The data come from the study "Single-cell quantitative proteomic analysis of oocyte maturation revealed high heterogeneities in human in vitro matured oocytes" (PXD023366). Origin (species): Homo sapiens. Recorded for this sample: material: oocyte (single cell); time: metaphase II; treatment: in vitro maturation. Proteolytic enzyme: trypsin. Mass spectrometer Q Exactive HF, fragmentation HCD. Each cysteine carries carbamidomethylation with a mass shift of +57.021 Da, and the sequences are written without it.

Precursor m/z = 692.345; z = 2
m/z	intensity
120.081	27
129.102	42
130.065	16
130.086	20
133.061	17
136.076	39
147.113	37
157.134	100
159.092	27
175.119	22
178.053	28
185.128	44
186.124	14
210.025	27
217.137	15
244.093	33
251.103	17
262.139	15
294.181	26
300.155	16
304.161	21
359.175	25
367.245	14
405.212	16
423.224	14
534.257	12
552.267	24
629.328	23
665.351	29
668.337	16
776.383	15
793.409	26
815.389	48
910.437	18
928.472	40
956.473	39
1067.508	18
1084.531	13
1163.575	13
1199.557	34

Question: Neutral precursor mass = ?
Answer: 1382.675 Da, calculated as (m/z − 1.00728) × 2.

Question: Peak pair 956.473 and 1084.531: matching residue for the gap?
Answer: gap=128.058; residue=glutamine (Q); residue mass=128.059

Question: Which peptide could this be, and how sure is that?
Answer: ALDQYQLEEFK (prob. 99%)

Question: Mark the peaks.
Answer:
- y1, 147.11
- y2, 294.18
- y3, 423.22
- y4, 552.27
- y5, 665.35
- y6, 793.41
- y7, 956.47
- y8, 1084.53
- y9, 1199.56
- b2, 185.13
- b3, 300.16
- y1-H2O, 129.10
- y1-NH3, 130.09
- y3-H2O, 405.21
- y4-H2O, 534.26
- y6-NH3, 776.38
- y8-NH3, 1067.51
- b7-NH3, 815.39
- a2, 157.13
- internal DQ, 244.09
- Imm-F, 120.08
- Imm-Y, 136.08

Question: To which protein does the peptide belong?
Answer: NACHT, LRR and PYD domains-containing protein 13 (NLRP13, Q86W25), residues 23 to 33.

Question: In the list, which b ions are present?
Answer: b2 and b3.